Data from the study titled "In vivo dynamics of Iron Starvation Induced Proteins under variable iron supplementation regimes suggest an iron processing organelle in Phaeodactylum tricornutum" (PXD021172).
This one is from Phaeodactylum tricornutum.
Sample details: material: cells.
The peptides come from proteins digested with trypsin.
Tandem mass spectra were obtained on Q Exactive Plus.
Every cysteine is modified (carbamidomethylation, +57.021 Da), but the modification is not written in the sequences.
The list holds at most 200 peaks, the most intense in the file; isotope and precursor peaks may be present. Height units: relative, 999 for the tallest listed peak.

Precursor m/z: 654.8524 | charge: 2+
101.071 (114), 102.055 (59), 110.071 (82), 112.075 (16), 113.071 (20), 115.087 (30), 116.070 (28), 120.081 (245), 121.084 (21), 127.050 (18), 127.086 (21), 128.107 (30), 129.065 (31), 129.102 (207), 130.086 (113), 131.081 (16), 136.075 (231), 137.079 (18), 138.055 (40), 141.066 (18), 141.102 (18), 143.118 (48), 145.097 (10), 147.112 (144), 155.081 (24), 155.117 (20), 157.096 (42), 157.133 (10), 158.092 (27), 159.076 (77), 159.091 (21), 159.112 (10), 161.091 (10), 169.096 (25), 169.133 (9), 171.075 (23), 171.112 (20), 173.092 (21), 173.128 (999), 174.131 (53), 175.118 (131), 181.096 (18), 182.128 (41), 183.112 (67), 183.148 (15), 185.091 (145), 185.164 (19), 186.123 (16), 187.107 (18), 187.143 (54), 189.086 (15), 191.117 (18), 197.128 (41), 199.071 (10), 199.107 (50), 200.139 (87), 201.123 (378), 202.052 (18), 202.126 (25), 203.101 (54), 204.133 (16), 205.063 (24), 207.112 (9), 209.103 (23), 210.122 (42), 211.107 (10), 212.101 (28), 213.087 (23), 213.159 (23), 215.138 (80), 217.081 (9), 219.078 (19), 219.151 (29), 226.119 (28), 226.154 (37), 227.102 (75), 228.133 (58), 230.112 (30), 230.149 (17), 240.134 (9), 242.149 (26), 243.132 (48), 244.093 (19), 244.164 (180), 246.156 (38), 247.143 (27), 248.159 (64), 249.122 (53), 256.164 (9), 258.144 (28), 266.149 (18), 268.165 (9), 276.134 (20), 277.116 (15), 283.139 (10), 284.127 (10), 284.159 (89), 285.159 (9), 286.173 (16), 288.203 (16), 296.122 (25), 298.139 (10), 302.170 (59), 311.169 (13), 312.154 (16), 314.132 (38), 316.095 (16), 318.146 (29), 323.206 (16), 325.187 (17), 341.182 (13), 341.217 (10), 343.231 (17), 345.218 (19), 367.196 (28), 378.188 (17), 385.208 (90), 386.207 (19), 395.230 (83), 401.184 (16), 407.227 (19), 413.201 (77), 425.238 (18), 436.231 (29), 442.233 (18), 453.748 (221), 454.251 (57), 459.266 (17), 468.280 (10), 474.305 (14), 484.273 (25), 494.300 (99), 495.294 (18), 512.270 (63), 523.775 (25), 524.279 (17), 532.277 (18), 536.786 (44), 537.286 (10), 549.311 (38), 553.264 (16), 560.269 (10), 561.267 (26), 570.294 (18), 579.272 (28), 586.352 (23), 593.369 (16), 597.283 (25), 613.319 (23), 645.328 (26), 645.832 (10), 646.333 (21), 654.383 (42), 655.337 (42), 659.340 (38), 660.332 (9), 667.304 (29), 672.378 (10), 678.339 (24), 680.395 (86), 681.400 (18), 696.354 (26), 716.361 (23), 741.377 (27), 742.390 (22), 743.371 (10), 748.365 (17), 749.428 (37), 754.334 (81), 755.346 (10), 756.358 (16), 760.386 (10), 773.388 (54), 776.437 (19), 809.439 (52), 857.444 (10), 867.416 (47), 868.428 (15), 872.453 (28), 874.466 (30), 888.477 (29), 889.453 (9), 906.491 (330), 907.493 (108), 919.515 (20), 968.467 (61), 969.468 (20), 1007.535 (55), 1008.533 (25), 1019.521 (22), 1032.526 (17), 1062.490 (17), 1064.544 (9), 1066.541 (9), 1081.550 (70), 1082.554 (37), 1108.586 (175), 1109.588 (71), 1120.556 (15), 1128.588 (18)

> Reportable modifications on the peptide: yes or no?
Modifications to report: none.

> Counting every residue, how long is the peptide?
Its length is 12 residues.

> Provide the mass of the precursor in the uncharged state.
1307.690 Da. Working: subtract the proton mass 1.00728 from the m/z, then multiply by 2.

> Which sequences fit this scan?
1. TVTTPESVVFTK - good, 90%

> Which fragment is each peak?
147.11,y1+
248.16,y2+
395.23,y3+
494.30,y4+
593.37,y5+
680.40,y6+
809.44,y7+
906.49,y8+
453.75,y8++
1007.54,y9+
1108.59,y10+
201.12,b2+
302.17,b3+
129.10,y1-H2O+
130.09,y1-NH3+
230.15,y2-H2O+
888.48,y8-H2O+
183.11,b2-H2O+
284.16,b3-H2O+
385.21,b4-H2O+
173.13,a2+
159.11,int(SV-CO)
169.10,int(SV-H2O)
171.11,int(TP-CO)
181.10,int(TP-H2O)
185.09,int(TT-H2O)
187.11,int(SV)
189.09,int(ES-CO)
199.07,int(ES-H2O)
199.11,int(TP)
203.10,int(TT)
217.08,int(ES)
219.15,int(VF-CO)
227.10,int(PE)
247.14,int(VF)
249.12,int(FT)
268.17,int(SVV-H2O)
286.17,int(SVV)
296.12,int(PES-H2O)
314.13,int(PES)
413.20,int(PESV)
512.27,int(PESVV)
659.34,int(PESVVF)
102.06,imm. E
120.08,imm. F
121.08,imm. F iso1
174.13,a2+ iso1
202.13,b2+ iso1
454.25,y8++ iso1
681.40,y6+ iso1
907.49,y8+ iso1
1008.53,y9+ iso1
1109.59,y10+ iso1

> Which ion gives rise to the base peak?
Assignment for m/z 173.128: a2+, i.e. the first 2 residues (TV), charge 1+, minus CO.

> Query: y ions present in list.
y1, y2, y3, y4, y5, y6, y7, y8, y9 and y10.

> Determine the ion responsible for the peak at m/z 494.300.
It is y4+ at m/z 494.300: the last 4 residues (VFTK), charge 1+.